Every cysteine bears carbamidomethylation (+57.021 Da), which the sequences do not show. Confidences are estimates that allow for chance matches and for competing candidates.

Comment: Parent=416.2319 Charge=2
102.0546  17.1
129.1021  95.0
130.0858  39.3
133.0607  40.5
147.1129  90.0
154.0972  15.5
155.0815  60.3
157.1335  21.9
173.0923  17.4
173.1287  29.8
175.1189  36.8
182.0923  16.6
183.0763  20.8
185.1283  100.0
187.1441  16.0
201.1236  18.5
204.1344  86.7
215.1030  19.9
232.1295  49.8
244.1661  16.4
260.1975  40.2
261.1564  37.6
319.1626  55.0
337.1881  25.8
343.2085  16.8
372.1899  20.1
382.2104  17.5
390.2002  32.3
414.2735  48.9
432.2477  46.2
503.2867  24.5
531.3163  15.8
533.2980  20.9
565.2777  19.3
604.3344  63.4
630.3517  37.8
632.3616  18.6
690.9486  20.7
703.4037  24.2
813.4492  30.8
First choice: AGVTLEGGK (confidence 0.99)
Mods: none | Formula: C35H62N10O13 | Calculated mass: 830.4498 Da | Precursor mass error: -0.6 ppm | Share of listed intensity explained: 37% | Bonds covered: 7 of 8 | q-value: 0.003 | Residues the ladder does not order: A1-G2
Annotation:
147.11 y1
204.13 y2
261.16 y3
390.20 y4
503.29 y5
604.33 y6
703.40 y7
129.10 y1-H2O
130.09 y1-NH3
372.19 y4-H2O
102.05 Imm-E

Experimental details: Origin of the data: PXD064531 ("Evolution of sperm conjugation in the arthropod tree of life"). The sample: organism: Cuerna striata; material: spermatostyles (pooled from several males); extract: SDS-PAGE gel slice, in-gel tryptic digest; fraction: gel slice 4. enzyme=trypsin. Instrument of acquisition: Orbitrap Fusion Lumos.